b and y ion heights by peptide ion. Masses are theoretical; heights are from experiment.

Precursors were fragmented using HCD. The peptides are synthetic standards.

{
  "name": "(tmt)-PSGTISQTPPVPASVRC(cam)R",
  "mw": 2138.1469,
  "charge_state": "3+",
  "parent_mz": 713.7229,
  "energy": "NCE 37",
  "peak_mz": [175.119, 335.150, 414.255, 423.224, 471.276, 521.285, 569.811, 572.324, 620.335, 685.408, 748.388, 772.440, 845.441, 900.499, 906.973, 944.509, 983.025, 1001.547, 1041.562, 1138.615, 1239.663],
  "intensity": [21, 7, 3, 38, 3, 14, 100, 52, 7, 52, 3, 38, 48, 41, 3, 7, 10, 52, 21, 17, 3],
  "label": ["y1", "y2", "b2", "y7^2", "b3", "y9^2", "y10^2", "b4", "y11^2", "b5", "y6", "b6", "y7", "b7", "y17^2", "y8", "b17^2", "b8", "y9", "y10", "y11"]
}

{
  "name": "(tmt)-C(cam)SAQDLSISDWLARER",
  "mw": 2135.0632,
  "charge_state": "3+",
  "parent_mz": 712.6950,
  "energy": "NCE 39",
  "peak_mz": [175.119, 230.635, 266.154, 304.162, 322.696, 390.201, 415.735, 473.249, 477.233, 516.765, 531.300, 548.270, 573.307, 616.823, 644.384, 673.365, 676.329, 730.878, 791.356, 794.908, 830.463, 873.942, 904.440, 916.962, 945.490, 981.483, 991.472, 1032.522, 1104.556, 1306.615],
  "intensity": [38, 2, 3, 6, 4, 15, 100, 4, 13, 6, 4, 24, 5, 6, 4, 43, 14, 2, 68, 2, 15, 5, 12, 1, 3, 5, 29, 5, 2, 8],
  "label": ["y1", "y3^2", "y4^2", "y2", "y5^2", "b1", "y6^2", "y7^2", "b2", "y8^2", "y4", "b3", "y9^2", "y10^2", "y5", "y11^2", "b4", "y12^2", "b5", "y13^2", "y6", "y15^2", "b6", "b14^2", "y7", "b15^2", "b7", "y8", "b8", "b10"]
}

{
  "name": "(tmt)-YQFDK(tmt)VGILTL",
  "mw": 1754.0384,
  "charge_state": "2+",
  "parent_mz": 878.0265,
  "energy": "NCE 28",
  "peak_mz": [233.150, 346.234, 393.234, 521.292, 570.826, 615.408, 620.361, 648.871, 668.361, 705.413, 761.955, 783.387, 812.479, 972.665, 1087.692, 1140.645, 1234.761, 1239.714, 1362.819],
  "intensity": [4, 2, 14, 9, 9, 1, 28, 17, 4, 72, 100, 35, 64, 20, 2, 1, 3, 2, 4],
  "label": ["y2", "y3", "b1", "b2", "b5^2", "y6", "b6^2", "b7^2", "b3", "b8^2", "b9^2", "b4", "b10^2", "y7", "y8", "b5", "y9", "b6", "y10"]
}

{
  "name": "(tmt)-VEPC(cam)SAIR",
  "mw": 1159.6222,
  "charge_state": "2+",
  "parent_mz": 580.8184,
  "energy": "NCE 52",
  "peak_mz": [175.119, 288.203, 329.239, 359.240, 446.272, 458.281, 555.334, 606.303, 703.356, 715.365, 802.397, 832.398],
  "intensity": [76, 7, 41, 7, 7, 100, 8, 4, 29, 14, 10, 3],
  "label": ["y1", "y2", "b1", "y3", "y4", "b2", "b3", "y5", "y6", "b4", "b5", "y7"]
}

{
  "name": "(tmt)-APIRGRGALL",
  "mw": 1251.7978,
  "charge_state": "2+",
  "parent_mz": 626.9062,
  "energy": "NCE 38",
  "peak_mz": [132.102, 245.186, 301.207, 371.738, 398.260, 440.788, 469.298, 476.806, 504.817, 511.344, 529.346, 561.359, 586.367, 667.445, 724.467, 742.468, 937.589, 952.605],
  "intensity": [4, 7, 100, 2, 4, 34, 11, 31, 23, 11, 9, 61, 25, 10, 4, 4, 2, 27],
  "label": ["y1", "y2", "b1", "y7^2", "b2", "b6^2", "b7^2", "y9^2", "b8^2", "b3", "y5", "b9^2", "y6", "b4", "b5", "y7", "b7", "y9"]
}